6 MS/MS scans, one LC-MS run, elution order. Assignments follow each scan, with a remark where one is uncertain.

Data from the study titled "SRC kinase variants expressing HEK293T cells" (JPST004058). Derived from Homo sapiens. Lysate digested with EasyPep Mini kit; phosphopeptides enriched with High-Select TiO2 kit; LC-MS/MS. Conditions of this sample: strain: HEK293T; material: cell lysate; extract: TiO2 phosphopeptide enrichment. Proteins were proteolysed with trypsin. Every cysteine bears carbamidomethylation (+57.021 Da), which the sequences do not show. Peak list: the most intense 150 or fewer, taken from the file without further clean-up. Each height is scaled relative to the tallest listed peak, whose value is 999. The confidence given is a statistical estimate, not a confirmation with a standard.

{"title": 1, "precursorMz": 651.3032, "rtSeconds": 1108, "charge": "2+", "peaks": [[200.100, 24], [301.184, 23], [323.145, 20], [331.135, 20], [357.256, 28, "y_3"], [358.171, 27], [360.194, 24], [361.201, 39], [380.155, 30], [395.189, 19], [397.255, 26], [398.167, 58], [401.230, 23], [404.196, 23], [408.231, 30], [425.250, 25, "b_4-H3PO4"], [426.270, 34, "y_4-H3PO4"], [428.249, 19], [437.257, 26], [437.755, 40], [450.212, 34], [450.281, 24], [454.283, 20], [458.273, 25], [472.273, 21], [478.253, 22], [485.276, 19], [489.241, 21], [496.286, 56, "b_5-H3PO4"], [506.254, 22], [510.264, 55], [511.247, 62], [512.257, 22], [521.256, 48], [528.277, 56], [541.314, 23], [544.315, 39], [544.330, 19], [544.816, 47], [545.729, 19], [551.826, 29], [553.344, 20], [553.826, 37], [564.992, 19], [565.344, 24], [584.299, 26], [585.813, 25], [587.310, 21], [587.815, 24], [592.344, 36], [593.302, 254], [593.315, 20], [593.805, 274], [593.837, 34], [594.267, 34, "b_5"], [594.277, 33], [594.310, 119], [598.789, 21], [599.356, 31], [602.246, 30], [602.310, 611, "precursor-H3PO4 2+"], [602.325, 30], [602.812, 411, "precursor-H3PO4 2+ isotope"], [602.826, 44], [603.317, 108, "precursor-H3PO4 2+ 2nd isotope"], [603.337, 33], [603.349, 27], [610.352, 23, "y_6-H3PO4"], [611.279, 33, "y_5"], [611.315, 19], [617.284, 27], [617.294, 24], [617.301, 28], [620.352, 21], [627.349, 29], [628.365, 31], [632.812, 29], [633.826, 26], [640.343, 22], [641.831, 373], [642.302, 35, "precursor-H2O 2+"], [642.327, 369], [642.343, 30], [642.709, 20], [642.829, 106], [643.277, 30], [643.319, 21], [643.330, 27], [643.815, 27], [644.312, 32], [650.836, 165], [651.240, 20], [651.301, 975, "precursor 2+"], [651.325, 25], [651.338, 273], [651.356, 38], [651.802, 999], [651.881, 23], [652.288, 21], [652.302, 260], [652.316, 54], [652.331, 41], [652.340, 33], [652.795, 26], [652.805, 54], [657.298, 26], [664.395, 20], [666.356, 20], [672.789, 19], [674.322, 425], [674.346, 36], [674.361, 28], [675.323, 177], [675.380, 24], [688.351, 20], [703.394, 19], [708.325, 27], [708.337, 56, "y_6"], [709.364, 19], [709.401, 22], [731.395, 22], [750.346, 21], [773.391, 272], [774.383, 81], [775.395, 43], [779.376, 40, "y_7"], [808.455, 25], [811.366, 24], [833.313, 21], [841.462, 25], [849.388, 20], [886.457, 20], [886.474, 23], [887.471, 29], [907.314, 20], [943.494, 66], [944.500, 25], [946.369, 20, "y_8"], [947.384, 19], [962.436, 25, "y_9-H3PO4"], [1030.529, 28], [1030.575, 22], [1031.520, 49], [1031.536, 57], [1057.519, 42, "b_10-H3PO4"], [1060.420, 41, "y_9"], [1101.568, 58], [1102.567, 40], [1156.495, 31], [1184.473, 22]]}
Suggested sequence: KINS(+79.97)APSS(+79.97)PIK (confidence 0.70); KINS(+79.97)APS(+79.97)SPIK (confidence 0.30)
Looks chimeric with: QAASGLVGQENAR, charge 2, m/z 650.84; its peaks: b_6 (528.277); y_5 (617.301); b_7 (627.349); y_6 (674.322); y_7 (773.391); y_10 (1030.529); y_11 (1101.568)

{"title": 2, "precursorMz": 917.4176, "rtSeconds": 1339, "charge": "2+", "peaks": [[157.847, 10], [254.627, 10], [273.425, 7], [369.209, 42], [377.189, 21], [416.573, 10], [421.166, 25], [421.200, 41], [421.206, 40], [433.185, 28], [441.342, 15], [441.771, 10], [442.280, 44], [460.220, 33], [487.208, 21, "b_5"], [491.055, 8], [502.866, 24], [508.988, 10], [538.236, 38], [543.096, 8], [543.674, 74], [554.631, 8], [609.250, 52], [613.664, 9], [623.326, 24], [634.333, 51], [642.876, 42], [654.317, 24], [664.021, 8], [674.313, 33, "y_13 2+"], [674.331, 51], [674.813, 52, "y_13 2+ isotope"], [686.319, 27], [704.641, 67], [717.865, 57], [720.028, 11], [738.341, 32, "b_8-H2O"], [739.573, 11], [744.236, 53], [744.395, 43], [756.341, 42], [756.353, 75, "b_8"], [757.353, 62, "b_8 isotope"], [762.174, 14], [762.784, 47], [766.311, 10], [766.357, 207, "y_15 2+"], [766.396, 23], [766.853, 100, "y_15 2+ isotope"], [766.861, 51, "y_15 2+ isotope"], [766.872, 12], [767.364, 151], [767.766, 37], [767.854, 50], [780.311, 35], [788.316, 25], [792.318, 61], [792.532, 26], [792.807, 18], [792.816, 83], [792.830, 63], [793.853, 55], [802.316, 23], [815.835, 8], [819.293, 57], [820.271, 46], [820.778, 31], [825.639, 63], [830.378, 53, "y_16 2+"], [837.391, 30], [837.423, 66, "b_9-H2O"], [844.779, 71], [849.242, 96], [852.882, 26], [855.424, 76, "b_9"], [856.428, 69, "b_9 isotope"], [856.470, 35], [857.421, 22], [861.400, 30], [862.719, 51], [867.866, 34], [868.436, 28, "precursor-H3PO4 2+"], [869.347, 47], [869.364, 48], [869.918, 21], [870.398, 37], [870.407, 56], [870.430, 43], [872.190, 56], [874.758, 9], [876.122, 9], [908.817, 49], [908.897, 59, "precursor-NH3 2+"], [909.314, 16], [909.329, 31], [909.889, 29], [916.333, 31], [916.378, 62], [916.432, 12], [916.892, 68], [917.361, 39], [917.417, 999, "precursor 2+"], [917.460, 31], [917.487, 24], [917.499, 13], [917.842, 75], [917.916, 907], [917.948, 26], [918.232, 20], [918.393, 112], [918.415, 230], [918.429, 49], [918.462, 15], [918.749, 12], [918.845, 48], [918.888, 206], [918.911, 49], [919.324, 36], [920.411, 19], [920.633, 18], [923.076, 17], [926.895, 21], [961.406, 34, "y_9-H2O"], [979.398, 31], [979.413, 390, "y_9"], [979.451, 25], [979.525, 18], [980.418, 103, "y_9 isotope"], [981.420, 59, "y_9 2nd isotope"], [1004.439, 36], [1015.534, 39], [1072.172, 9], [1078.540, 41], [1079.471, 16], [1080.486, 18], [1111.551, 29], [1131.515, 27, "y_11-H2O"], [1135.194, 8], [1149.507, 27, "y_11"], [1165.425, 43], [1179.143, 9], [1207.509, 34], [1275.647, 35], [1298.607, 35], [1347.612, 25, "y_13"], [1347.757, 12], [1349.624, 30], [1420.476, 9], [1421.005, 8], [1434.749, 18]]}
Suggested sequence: SSQPSPTAVPASDS(+79.97)PPTK (confidence 0.65); SSQPSPTAVPAS(+79.97)DSPPTK (confidence 0.15); SSQPSPTAVPASDSPPT(+79.97)K (confidence 0.10)

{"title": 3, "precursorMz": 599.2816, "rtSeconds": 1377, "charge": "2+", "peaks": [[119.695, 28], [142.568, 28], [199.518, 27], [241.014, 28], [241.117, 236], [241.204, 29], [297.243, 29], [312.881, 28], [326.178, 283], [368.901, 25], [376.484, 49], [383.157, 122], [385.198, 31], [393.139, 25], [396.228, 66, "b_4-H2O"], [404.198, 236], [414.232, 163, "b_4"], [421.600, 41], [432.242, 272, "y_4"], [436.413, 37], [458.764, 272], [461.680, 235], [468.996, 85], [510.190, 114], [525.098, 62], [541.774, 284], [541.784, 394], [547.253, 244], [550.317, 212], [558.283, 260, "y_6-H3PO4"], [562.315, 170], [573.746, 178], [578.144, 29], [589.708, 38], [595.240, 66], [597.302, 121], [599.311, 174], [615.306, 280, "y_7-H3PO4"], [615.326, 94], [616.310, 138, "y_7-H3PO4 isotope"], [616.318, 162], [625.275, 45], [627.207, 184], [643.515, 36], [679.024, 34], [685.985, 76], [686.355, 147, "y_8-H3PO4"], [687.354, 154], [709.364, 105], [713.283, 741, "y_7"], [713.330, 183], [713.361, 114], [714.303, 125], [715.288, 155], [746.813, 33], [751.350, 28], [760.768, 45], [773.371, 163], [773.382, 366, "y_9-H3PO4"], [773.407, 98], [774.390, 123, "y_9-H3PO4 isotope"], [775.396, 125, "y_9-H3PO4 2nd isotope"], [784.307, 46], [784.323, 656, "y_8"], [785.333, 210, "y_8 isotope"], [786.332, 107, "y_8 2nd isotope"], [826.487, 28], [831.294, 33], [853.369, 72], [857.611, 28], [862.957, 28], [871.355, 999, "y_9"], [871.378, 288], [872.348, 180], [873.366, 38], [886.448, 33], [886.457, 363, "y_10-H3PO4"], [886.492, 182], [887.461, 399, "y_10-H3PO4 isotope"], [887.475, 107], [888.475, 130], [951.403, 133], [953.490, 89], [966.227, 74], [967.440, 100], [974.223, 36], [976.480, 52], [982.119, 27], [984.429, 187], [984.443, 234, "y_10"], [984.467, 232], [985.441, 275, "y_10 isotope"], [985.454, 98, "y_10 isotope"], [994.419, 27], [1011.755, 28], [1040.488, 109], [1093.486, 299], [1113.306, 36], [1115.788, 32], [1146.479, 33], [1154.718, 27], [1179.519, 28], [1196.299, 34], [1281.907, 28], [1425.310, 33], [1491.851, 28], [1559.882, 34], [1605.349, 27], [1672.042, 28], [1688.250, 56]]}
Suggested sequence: NVLSAGGS(+79.97)GEVK (confidence 0.99)
Mods: phosphorylation on S8 | Elemental formula: C46H81N14O21P | Bonds covered: 5 of 11 | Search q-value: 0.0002

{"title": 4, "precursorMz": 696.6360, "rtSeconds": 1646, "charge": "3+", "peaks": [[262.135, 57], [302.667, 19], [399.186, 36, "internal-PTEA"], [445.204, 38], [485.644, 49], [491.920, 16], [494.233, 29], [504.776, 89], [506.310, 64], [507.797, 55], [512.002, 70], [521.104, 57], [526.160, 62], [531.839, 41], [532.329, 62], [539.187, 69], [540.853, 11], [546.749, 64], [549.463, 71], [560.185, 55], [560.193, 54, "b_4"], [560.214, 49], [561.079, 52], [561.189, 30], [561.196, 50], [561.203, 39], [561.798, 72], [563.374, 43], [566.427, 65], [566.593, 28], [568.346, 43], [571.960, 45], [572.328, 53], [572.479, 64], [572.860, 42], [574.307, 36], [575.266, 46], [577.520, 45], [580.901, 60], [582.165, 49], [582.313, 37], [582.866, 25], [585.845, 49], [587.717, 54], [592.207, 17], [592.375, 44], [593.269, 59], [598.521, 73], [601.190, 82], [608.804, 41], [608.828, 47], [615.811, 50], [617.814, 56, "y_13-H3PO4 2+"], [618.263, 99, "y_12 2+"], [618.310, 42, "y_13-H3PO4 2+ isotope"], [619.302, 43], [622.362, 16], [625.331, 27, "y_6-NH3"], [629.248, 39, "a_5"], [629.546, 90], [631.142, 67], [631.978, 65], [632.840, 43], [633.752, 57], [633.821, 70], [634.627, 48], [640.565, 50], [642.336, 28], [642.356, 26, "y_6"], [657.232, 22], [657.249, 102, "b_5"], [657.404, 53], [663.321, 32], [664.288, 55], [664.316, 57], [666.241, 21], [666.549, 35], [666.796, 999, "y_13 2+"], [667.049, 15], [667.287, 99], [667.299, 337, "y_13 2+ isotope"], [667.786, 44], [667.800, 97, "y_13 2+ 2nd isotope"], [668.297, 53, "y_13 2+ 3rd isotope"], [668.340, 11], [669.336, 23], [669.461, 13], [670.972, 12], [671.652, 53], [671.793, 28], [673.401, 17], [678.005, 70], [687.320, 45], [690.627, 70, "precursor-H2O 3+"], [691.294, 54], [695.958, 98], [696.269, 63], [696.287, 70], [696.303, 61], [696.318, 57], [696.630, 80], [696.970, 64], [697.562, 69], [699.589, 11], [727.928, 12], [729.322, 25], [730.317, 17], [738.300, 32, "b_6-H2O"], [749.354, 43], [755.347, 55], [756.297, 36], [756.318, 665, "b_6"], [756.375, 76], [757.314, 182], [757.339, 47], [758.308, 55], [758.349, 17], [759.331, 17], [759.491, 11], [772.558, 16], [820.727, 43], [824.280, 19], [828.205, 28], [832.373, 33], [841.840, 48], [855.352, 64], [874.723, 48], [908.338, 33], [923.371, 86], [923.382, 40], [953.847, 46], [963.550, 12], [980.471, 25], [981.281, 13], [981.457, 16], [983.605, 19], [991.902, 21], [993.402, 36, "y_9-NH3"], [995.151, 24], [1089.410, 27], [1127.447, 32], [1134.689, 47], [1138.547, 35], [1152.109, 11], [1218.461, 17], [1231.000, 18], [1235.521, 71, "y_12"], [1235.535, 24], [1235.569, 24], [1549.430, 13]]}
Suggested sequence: HCFDPVPPAGNSS(+79.97)PTEAPK (confidence 0.60); HCFDPVPPAGNS(+79.97)SPTEAPK (confidence 0.25)

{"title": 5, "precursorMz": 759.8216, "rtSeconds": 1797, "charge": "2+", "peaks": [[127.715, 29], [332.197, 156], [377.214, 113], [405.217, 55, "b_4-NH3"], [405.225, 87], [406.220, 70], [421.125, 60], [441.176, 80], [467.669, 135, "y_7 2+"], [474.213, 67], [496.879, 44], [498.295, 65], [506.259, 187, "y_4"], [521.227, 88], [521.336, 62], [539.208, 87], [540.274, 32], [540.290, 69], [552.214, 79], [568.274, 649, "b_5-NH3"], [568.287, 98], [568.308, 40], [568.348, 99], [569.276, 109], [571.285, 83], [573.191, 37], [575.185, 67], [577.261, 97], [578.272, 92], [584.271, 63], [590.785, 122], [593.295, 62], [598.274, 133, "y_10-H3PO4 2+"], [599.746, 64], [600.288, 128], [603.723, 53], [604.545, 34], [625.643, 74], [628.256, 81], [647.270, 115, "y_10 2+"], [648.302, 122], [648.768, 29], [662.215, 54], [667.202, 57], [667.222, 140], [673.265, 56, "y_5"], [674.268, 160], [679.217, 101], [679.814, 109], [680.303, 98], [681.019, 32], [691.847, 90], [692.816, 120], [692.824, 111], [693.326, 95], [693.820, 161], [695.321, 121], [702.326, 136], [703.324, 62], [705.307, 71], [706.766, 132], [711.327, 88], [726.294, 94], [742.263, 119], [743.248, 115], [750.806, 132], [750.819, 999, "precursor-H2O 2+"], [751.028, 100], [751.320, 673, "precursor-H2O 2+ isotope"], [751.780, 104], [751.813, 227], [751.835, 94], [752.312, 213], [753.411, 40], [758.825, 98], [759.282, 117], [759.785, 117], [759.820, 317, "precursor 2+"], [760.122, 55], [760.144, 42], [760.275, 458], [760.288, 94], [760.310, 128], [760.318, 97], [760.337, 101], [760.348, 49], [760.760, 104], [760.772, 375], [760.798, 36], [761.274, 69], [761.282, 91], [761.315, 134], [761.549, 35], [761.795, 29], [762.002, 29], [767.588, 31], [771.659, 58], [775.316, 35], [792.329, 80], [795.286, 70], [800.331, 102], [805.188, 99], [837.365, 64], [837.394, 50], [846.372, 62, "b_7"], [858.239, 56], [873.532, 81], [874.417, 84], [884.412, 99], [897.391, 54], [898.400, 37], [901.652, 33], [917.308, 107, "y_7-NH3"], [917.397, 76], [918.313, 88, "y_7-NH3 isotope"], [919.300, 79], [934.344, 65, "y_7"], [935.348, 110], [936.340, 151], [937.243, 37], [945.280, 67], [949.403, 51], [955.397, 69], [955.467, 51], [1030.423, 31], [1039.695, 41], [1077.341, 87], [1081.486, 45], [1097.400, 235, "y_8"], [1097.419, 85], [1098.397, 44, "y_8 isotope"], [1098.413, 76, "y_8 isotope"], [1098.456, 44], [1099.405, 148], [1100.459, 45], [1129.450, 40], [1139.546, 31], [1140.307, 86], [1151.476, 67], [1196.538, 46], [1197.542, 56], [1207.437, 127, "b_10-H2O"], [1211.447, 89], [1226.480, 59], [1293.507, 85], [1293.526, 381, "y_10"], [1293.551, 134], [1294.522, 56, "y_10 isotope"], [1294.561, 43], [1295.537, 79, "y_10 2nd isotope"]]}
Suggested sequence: QPPVYCTS(+79.97)PDFK (confidence 0.75); QPPVYCT(+79.97)SPDFK (confidence 0.15)

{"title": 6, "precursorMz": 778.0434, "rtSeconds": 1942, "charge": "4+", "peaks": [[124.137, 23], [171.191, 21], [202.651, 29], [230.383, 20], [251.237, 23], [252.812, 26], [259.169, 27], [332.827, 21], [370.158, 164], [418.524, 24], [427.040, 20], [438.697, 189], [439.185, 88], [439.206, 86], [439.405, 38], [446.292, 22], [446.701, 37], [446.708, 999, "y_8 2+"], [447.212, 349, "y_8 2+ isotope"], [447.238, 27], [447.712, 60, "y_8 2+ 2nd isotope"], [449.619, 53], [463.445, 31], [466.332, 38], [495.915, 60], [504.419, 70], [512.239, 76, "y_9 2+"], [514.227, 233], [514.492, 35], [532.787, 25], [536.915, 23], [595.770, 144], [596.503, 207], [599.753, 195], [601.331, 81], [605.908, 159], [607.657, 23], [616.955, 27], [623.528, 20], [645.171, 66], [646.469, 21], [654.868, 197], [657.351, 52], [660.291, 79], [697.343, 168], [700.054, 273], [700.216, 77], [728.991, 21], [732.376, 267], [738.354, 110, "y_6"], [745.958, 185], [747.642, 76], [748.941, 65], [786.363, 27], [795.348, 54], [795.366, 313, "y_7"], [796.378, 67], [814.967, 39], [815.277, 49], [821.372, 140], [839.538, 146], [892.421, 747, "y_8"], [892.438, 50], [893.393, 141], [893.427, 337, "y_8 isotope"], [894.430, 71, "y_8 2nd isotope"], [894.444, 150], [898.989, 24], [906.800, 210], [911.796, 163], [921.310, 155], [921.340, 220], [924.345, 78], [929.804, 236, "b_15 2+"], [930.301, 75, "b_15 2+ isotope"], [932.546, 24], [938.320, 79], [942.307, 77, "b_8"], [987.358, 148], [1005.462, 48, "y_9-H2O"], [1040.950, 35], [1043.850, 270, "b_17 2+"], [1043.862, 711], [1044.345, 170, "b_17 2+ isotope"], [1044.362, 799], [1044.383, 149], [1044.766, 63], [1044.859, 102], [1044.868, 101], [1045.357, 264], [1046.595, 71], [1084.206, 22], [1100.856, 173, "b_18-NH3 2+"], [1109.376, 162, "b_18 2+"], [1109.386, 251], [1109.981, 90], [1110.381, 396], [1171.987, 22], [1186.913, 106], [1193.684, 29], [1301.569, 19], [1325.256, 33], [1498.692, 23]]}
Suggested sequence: DHNSEDEDEDKY(+79.97)ADDIDMPGQNFDSK (confidence 0.60)